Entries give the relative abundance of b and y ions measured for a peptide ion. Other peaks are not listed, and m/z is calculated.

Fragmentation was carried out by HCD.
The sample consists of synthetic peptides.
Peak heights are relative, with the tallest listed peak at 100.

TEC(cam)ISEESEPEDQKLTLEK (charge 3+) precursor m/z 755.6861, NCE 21
147.113	5	y1
231.098	80	b2
276.155	3	y2
389.239	3	y3
391.128	49	b3
430.266	4	y7²⁺
487.779	1	y8²⁺
490.287	2	y4
504.212	20	b4
591.244	4	b5
600.827	24	y10²⁺
603.371	2	y5
708.864	13	y12²⁺
720.287	3	b6
731.466	1	y6
773.386	17	y13²⁺
837.907	21	y14²⁺
849.329	3	b7
859.525	2	y7
881.423	100	y15²⁺
936.362	1	b8
937.965	38	y16²⁺
1017.980	84	y17²⁺
1065.404	2	b9
1082.502	4	y18²⁺
1200.647	5	y10

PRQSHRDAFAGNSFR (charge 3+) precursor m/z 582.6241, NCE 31
175.119	72	y1
254.161	30	b2
381.710	35	b6²⁺
382.220	16	b3
439.223	100	b7²⁺
474.742	13	b8²⁺
548.276	13	b9²⁺
570.781	12	y10²⁺
580.284	26	y5
612.305	15	b11²⁺
639.310	19	y11²⁺
651.321	39	y6
669.327	26	b12²⁺
682.826	18	y12²⁺
712.843	44	b13²⁺
746.856	55	y13²⁺
786.377	42	b14²⁺
798.389	24	y7
869.426	46	y8
984.453	24	y9

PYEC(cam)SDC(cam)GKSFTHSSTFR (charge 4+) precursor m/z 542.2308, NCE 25
261.123	23	b2
367.683	11	y6²⁺
390.166	7	b3
418.206	2	y7²⁺
423.235	5	y3
472.223	45	y12³⁺
510.267	18	y4
510.565	2	y13³⁺
523.875	18	b13³⁺
535.257	17	y9²⁺
539.576	9	y14³⁺
552.885	12	b14³⁺
592.919	46	y15³⁺
597.299	41	y5
599.304	3	y10²⁺
627.815	12	y11²⁺
635.933	98	y16³⁺
666.255	2	b11²⁺
690.288	100	y17³⁺
716.779	2	b12²⁺
734.358	3	y6
752.256	14	b6
765.344	3	y13²⁺
808.860	16	y14²⁺
888.875	14	y15²⁺

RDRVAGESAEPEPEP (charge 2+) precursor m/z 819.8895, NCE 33
116.071	44	y1
245.113	5	y2
272.135	14	b2
342.166	40	y3
536.263	45	b10²⁺
568.261	20	y5
584.789	9	b11²⁺
649.310	100	b12²⁺
697.837	13	b13²⁺
762.358	87	b14²⁺
1071.518	22	b10
1297.613	12	b12
1367.644	9	y13

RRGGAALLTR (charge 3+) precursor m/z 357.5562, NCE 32
157.108	10	b2²⁺
175.119	92	y1
185.619	3	b3²⁺
195.129	2	y3²⁺
214.130	5	b4²⁺
249.648	6	b5²⁺
251.671	2	y4²⁺
276.167	48	y2
285.167	32	b6²⁺
341.709	75	b7²⁺
389.251	100	y3
398.251	34	b8²⁺
448.775	8	b9²⁺
457.780	15	y9²⁺
498.290	5	b5
502.335	46	y4
569.327	14	b6
573.372	22	y5
644.409	4	y6
682.411	19	b7
701.430	4	y7
758.452	10	y8

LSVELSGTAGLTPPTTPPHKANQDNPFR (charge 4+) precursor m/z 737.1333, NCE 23
175.119	1	y1
201.123	4	b2
429.234	6	b4
474.241	2	y12³⁺
533.283	2	y4
542.318	4	b5
545.275	1	y9²⁺
573.957	2	y15³⁺
606.308	100	y16³⁺
629.350	2	b6
639.990	9	y17³⁺
648.310	1	y5
662.331	1	y11²⁺
696.692	1	y19³⁺
710.858	7	y12²⁺
761.381	2	y13²⁺
773.061	2	y22³⁺
776.369	1	y6
787.420	2	b8
802.072	3	y23³⁺
811.905	1	y14²⁺
839.766	2	y24³⁺
858.457	2	b9
860.432	18	y15²⁺
882.781	2	y25³⁺
908.958	61	y16²⁺
915.478	6	b10
915.803	1	y26³⁺
928.991	2	b19²⁺
959.482	10	y17²⁺
961.449	2	y8
1028.557	4	b21²⁺
1028.562	4	b11
1044.535	3	y19²⁺
1080.053	1	y20²⁺
1129.610	4	b12

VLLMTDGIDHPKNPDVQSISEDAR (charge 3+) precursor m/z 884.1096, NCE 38
175.119	17	y1
181.095	1	y3²⁺
213.160	100	b2
246.156	93	y2
326.244	22	b3
361.183	8	y3
457.284	1	b4
490.226	8	y4
577.258	18	y5
608.794	1	y11²⁺
690.342	9	y6
777.374	20	y7
778.389	9	y14²⁺
846.919	6	y15²⁺
904.432	2	y16²⁺
905.432	15	y8
980.993	2	b18²⁺
989.485	6	y18²⁺
1004.501	30	y9
1046.998	2	y19²⁺
1097.522	5	y20²⁺
1119.528	6	y10
1163.042	3	y21²⁺
1216.580	38	y11
1219.584	3	y22²⁺
1330.623	14	y12
1458.718	5	y13
1555.771	30	y14

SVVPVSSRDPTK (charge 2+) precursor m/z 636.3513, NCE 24
147.113	2	y1
187.108	22	b2
248.160	1	y2
286.176	13	b3
345.213	22	y3
383.229	1	b4
460.240	1	y4
482.297	1	b5
493.767	100	y9²⁺
543.301	29	y10²⁺
569.329	1	b6
616.341	1	y5
703.373	2	y6
790.405	5	y7
812.462	1	b8
889.474	3	y8
927.489	24	b9
986.527	57	y9
1085.595	3	y10
1125.590	2	b11

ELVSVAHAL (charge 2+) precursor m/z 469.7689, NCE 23
132.102	3	y1
203.139	2	y2
243.134	30	b2
299.171	3	y6²⁺
340.198	8	y3
342.202	6	b3
348.706	17	y7²⁺
405.248	1	y8²⁺
411.235	43	y4
429.234	1	b4
510.303	25	y5
597.336	100	y6
696.404	50	y7
736.399	1	b7
807.436	2	b8
809.488	1	y8

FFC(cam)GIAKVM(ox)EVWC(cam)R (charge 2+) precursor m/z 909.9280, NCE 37
175.119	91	y1
295.144	100	b2
335.150	40	y2
455.175	64	b3
512.196	69	b4
521.229	91	y3
620.297	88	y4
625.280	18	b5
749.340	39	y5
923.481	18	b8
995.444	56	y7
1123.539	29	y8
1194.576	40	y9

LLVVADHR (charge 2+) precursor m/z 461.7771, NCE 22
175.119	5	y1
227.175	83	b2
299.159	5	y5²⁺
312.178	27	y2
326.244	33	b3
348.693	69	y6²⁺
405.235	29	y7²⁺
425.312	6	b4
427.205	10	y3
496.349	2	b5
498.242	45	y4
597.310	77	y5
611.376	2	b6
696.379	100	y6
748.435	1	b7
809.463	6	y7